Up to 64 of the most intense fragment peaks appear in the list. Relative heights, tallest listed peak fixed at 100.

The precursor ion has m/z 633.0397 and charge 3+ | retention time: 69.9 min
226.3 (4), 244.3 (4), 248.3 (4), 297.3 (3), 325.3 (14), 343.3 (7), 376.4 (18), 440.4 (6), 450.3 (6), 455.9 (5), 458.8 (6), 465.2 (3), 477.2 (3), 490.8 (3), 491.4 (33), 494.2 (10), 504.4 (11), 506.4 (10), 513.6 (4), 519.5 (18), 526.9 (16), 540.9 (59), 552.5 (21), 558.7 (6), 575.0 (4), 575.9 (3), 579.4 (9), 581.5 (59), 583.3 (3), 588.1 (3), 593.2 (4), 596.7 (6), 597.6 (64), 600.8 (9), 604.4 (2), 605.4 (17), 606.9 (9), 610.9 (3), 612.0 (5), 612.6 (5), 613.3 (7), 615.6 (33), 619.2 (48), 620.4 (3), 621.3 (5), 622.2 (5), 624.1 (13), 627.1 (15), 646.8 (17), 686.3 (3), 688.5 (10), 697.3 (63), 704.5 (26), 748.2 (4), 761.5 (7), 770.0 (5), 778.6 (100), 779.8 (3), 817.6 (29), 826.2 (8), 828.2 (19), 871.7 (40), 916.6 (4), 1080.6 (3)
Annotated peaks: {"376.4": "y1 +K(tmt)", "504.4": "y2 +Q", "605.4": "y3 +T", "704.5": "y4 +V", "817.6": "y5 +I", "916.6": "y6 +V", "458.8": "y6^2+", "494.2": "y7^2+ +A", "455.9": "b4^2+", "491.4": "b5^2+ +A", "1080.6": "b6 +V", "540.9": "b6^2+", "597.6": "b7^2+ +I", "646.8": "b8^2+ +V", "697.3": "b9^2+ +T", "761.5": "b10^2+ +Q", "688.5": "b9-18^2+"}
Peptide: (tmt)-GK(tmt)DC(triox)AVIVTQK(tmt) [85%]
Formula: C73[13C]12H148N17[15N]3O25S | Theoretical neutral mass: 1896.0959 Da | Error: +0.7 ppm | Explained intensity: 40% | Cleavages seen: 7 of 10 | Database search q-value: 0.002 | Source protein: Proteasome subunit alpha type-6 (Psma6, Q9QUM9) | Protein positions: 44-54 | Species: Mus musculus | Measured neutral mass: 1896.097 Da | Order taken from the database: G1-C4

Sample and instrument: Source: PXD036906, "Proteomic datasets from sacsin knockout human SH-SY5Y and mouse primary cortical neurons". Organism: Mus musculus. Digestion enzyme: trypsin. MS2 fragmentation method: CID. Low-resolution MS/MS; allow 0.5 m/z on fragment masses.